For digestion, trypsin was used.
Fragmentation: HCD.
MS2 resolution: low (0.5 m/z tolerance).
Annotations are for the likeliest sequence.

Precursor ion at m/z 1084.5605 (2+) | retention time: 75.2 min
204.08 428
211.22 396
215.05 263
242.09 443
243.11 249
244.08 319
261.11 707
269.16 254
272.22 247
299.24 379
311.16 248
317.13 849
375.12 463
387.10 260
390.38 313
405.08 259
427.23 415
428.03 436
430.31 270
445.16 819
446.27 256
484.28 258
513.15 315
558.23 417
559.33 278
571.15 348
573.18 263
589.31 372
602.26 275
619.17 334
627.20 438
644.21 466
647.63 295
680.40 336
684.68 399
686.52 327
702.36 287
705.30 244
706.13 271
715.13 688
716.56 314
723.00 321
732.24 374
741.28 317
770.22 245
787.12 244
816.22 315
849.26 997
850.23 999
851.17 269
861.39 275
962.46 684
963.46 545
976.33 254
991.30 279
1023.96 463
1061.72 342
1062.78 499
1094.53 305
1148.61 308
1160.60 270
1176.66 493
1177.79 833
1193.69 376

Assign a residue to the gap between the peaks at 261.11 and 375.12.
Delta = 114.01; match: asparagine (N) (residue mass 114.04).

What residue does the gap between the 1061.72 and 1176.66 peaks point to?
Spacing 114.94 -> aspartate (D), residue mass 115.03.

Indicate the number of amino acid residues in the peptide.
It has 20 residues.

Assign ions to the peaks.
- y2 +GK, 204.08
- y3 +L, 317.13
- y4 +Q, 445.16
- y5 +I, 558.23
- y6 +F, 705.30
- y9 +IGS, 962.46
- y10 +V, 1061.72
- y11 +D, 1176.66
- b2 +LM(+15.99), 261.11
- b3 +N, 375.12
- b7, 732.24
- y4-H2O, 427.23
- b6-NH3, 644.21
- b8-H2O, 861.39
- y4 iso1, 446.27

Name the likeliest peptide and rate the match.
LM(+15.99)NGNDAFLDVIGSFIQLGK (0.99)

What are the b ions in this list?
b2, b3 and b7.

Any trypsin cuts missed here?
The peptide contains none.

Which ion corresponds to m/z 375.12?
The ion at m/z 375.12 is b3, corresponding to the first 3 residues (LMN), charge 1+.